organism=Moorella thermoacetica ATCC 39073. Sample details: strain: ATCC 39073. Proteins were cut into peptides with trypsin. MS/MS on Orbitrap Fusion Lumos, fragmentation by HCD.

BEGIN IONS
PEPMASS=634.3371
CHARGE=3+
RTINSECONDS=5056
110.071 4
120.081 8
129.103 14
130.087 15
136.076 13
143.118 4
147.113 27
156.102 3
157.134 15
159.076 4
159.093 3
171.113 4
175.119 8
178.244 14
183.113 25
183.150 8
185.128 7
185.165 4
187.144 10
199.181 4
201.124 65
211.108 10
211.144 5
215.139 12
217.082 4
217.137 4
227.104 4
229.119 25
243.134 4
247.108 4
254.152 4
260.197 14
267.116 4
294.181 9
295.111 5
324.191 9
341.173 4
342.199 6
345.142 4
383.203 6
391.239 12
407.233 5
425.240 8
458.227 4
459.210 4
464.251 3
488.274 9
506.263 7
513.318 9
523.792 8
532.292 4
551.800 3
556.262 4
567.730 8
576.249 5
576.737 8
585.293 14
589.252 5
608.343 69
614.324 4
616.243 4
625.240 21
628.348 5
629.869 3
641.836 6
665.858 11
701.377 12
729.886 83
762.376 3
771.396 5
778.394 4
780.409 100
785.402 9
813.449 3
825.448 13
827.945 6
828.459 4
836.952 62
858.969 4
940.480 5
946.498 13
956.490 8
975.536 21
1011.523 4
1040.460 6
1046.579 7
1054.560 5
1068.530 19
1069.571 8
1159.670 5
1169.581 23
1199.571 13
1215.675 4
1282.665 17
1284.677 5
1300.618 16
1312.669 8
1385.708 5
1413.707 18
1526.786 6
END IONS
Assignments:
mz,ion
129.103,y1-H2O
130.087,y1-NH3
147.113,y1
159.076,int(TG)
187.144,int(LT-CO)
201.124,a2
211.108,b2-H2O
215.139,int(LT)
229.119,b2
243.134,int(IE)
260.197,y2
324.191,b3-H2O
342.199,b3
345.142,int(TGAD)
391.239,y3
425.240,b4-H2O
459.210,int(TIED)
506.263,y4
551.800,y9++
556.262,int(PTIED)
608.343,y10++
665.858,y11++
701.377,y12++
729.886,y13++
780.409,y14++
827.945,y15-H2O++
836.952,y15++
946.498,y8
1215.675,y10
Proposed peptides:
  EVLTGADIRPTIEDMIK - fairly confident
PTMs: none
Formula: C82H141N21O28S
Calculated monoisotopic mass: 1899.9976 Da
Mass error: -4.3 ppm
Measured neutral mass: 1899.989 Da
Stretches of unproven order: E1-V2, P10-E13